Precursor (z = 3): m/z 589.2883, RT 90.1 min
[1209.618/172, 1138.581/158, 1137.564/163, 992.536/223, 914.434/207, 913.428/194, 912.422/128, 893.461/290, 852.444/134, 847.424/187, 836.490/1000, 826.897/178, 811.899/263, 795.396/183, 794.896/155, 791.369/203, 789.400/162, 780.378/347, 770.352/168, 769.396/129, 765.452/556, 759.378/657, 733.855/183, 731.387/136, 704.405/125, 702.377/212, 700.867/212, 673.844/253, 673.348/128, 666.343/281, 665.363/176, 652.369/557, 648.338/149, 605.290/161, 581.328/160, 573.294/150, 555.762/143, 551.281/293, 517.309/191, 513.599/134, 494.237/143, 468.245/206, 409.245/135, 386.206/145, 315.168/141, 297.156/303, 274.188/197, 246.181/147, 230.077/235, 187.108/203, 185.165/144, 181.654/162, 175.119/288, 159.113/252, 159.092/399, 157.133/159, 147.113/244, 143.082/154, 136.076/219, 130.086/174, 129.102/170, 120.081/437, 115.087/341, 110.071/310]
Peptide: LADAWVWDM(ox)YRPAR (strong, 90%)
Mods: oxidation on M9
Chemical formula: C81H116N22O21S
Precursor error: +1.4 ppm
Share of listed intensity explained: 11%
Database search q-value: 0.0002
From protein: Uncharacterized protein Rv2901c (Rv2901c, P9WL27)
Position in protein: 61-74
Neutral mass: 1764.843 Da
Stretches of unproven order: L1-A2, A4-V6, W7-A13
Peak assignments: {"136.076": "immonium Y", "157.133": "a2", "159.092": "immonium W", "175.119": "y1", "555.762": "y8 2+", "733.855": "y11 2+", "791.369": "y12 2+"}
Probable co-eluting peptide: GDGLALALSYAK (2+, m/z 589.82): y1 147.113, b3 230.077, y4 468.245, y5 581.328, y6 652.369, y7 765.452, y8 836.490

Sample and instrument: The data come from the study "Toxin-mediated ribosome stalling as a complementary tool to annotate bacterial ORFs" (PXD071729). Sample origin: Mycobacterium tuberculosis H37Rv. Enzyme: trypsin. Analysis was carried out on Orbitrap Eclipse.